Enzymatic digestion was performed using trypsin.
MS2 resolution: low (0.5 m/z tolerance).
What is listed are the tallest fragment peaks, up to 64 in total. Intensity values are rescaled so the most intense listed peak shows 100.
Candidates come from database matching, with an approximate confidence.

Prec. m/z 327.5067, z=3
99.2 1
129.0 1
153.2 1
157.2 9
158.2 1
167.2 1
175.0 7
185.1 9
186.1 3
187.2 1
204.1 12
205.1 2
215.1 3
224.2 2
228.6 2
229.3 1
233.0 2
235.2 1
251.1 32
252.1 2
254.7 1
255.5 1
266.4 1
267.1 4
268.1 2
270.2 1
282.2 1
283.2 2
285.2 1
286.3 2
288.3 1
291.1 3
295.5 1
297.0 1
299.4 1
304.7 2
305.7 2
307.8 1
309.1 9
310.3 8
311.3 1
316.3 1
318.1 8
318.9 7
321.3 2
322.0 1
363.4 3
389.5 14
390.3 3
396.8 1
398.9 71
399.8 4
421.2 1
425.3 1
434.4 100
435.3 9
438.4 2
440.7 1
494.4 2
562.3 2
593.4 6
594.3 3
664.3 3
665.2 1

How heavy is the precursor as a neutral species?
979.498 Da, the result of (m/z minus 1.00728) times 3.

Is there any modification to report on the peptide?
No, nothing to report.

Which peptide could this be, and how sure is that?
IAAYDKDGK
Match confidence: 0.99
Close rivals: nothing close

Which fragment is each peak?
ion	m/z
y2	204.1
y6^2+	363.4
y7^2+	398.9
y8^2+	434.4
b2	185.1
b7^2+	389.5
a2	157.2

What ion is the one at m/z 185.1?
Assignment for m/z 185.1: b2, i.e. the first 2 residues (IA), charge 1+.

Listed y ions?
y2, y6, y7 and y8.